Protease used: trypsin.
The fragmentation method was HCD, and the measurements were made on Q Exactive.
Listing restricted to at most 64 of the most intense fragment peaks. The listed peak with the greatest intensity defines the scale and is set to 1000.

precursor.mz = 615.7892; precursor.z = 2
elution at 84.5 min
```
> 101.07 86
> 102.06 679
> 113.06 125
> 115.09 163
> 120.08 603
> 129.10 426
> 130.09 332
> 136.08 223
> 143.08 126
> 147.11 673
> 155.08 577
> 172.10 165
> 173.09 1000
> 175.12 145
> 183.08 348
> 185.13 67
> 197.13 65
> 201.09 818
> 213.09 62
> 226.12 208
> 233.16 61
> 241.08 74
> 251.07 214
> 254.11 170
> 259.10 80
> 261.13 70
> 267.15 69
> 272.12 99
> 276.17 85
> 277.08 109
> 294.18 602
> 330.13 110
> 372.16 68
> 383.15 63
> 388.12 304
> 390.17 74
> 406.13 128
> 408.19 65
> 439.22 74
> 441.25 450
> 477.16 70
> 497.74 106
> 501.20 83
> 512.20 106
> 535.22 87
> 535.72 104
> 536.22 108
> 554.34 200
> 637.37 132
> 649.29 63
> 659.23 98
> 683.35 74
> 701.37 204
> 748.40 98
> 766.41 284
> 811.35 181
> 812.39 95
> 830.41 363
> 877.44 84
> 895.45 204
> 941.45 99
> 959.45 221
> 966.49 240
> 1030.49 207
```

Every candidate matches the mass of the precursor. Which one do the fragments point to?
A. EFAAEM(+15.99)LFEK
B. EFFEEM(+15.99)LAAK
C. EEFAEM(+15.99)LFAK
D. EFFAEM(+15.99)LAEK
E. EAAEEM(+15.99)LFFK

Option E.

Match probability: 0.99
Annotation: 102.06 a1, 115.09 int(AA-28), 120.08 imm(F), 129.10 y1-18, 130.09 y1-17, 143.08 int(AA), 147.11 y1, 173.09 a2, 183.08 b2-18, 201.09 b2, 254.11 b3-18, 261.13 int(M(+15.99)L), 272.12 b3, 276.17 y2-18, 277.08 int(EM(+15.99)), 294.18 y2, 330.13 int(AEE), 372.16 int(EM(+15.99)L-18), 383.15 b4-18, 388.12 int(EEM(+15.99)-18), 390.17 int(EM(+15.99)L), 406.13 int(EEM(+15.99)), 441.25 y3, 477.16 int(AEEM(+15.99)), 512.20 b5-18, 554.34 y4, 637.37 y5-64, 659.23 b6-18, 701.37 y5, 766.41 y6-64, 830.41 y6, 895.45 y7-64, 941.45 y7-18, 959.45 y7, 966.49 y8-64, 1030.49 y8